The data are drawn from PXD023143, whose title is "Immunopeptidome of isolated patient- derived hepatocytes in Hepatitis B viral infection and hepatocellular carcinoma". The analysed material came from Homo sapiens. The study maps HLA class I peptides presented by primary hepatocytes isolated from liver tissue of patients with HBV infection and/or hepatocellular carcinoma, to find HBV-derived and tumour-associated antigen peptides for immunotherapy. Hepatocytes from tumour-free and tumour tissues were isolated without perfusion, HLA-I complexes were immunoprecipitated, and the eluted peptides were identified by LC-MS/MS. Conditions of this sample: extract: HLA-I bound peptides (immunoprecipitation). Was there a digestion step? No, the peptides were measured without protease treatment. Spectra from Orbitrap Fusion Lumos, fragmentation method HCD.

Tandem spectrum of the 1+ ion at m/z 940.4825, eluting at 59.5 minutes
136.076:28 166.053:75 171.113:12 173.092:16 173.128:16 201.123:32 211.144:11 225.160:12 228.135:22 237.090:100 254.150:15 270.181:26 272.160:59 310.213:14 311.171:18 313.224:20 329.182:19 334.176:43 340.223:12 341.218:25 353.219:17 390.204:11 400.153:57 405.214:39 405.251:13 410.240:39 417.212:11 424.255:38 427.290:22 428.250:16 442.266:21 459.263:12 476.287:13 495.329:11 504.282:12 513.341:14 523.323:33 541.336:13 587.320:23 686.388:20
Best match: TVAVGLYAM[Oxidation]
How sure: 99%
Next best: -
Molecular formula: C42H69N9O13S | Calculated mass: 939.4736 Da | Precursor mass error: +1.8 ppm | Explained intensity: 70% | Cleavages seen: 6 of 8 | From protein: Heme oxygenase 1 (HMOX1, P09601) | Neutral mass: 939.475 Da
Fragment assignments:
237.090	y2
166.053	y1
272.160	b3
400.153	y3
334.176	internal-GLY
405.214	internal-GLYA
410.240	b5-H2O
523.323	b6-H2O
201.123	b2
136.076	imm(Y)
270.181	internal-VAV
341.218	internal-AVGL
228.135	internal-AVG
686.388	b7-H2O
353.219	b4-H2O
428.250	b5
173.128	a2
173.092	y2-CH4SO
513.341	a6
541.336	b6
171.113	internal-VA